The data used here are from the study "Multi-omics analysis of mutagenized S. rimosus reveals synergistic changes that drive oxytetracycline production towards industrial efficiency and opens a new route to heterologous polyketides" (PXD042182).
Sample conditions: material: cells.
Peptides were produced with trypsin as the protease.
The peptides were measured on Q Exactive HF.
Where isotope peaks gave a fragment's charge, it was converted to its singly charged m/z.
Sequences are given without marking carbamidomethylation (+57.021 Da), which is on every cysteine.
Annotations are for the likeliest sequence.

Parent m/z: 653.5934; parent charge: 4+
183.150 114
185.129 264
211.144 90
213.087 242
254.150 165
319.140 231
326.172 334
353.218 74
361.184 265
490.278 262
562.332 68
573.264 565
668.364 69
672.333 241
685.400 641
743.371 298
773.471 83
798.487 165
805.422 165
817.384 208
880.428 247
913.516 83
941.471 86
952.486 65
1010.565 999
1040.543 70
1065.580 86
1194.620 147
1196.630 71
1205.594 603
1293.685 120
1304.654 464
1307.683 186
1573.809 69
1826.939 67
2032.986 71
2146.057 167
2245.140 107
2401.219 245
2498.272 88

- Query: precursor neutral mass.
  2610.344 Da, the result of (m/z minus 1.00728) times 4.

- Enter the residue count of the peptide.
  Residue count: 24.

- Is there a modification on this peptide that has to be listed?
  No, there is none to report.

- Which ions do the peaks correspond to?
  y3 +GER = 361.184, y5 +PD = 573.264, y6 +V = 672.333, y7 +A = 743.371, y8 +H = 880.428, y11 +PLD = 1205.594, y12 +V = 1304.654, y18 = 2032.986, y19 +L = 2146.057, y20 +V = 2245.140, y22 +GV = 2401.219, y23 +P = 2498.272, b2 +LP = 211.144, b10 = 1065.580, a2 = 183.150, PD internal = 213.087, PGV internal = 254.150, EVP internal = 326.172, PGVV internal = 353.218

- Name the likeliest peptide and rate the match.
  {"LPGVVLSDHFLEVPLDHAVPDGER": 0.99}

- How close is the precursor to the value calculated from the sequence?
  From the calculated m/z, 653.5933, an error of +0.1 ppm follows.

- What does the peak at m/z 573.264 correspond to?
  The signal at m/z 573.264 corresponds to y5, namely the last 5 residues (PDGER), charge 1+.

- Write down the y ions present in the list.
  y3, y5, y6, y7, y8, y11, y12, y18, y19, y20, y22 and y23.